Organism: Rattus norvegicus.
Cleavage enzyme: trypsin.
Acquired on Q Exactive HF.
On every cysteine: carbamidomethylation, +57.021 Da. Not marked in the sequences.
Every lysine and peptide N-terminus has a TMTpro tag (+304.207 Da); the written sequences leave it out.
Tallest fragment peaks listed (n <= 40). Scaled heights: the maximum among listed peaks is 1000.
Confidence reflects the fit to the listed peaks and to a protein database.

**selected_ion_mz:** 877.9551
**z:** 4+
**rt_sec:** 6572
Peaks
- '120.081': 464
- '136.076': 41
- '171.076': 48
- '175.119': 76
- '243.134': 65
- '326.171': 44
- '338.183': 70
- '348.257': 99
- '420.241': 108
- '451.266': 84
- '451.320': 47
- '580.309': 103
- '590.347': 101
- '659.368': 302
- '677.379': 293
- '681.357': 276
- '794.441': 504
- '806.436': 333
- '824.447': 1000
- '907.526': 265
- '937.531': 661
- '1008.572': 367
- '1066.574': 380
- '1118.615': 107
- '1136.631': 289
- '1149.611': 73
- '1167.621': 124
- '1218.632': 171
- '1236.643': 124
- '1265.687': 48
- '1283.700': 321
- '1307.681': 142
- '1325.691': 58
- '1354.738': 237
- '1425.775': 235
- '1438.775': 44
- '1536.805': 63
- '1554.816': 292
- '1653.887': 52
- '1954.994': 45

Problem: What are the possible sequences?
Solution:
#1 N(deam)GLSFIETSALDSTNVEAAFQTILTEIYR	firm, 99%

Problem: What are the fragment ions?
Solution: 824.45 is b5; 937.53 is b6; 794.44 is y6; 120.08 is immonium F; 1066.57 is b7; 1008.57 is y8; 806.44 is b5-H2O; 1283.70 is y10; 659.37 is b4-H2O; 677.38 is b4; 1554.82 is y13; 1136.63 is y9; 681.36 is y5; 907.53 is y7; 1354.74 is y11; 1425.78 is y12; 1307.68 is b10-H2O; 1236.64 is b9-H2O; 1167.62 is b8; 420.24 is b1; 1118.62 is y9-H2O; 580.31 is y4; 590.35 is b3; 451.27 is y3; 175.12 is y1; 1149.61 is b8-H2O; 338.18 is y2; 243.13 is internal IE; 1325.69 is b10; 1653.89 is y14; 1265.69 is y10-H2O; 1954.99 is b16; 1438.78 is b11; 136.08 is immonium Y

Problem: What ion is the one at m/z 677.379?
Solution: At m/z 677.379: b4, corresponding to the first 4 residues (NGLS), charge 1+.

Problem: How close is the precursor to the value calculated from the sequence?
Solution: From the calculated m/z, 877.9559, an error of -0.9 ppm follows.

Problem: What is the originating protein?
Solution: Ras-related protein Rab-11A (Rab11a, P62494), residues 146 to 174.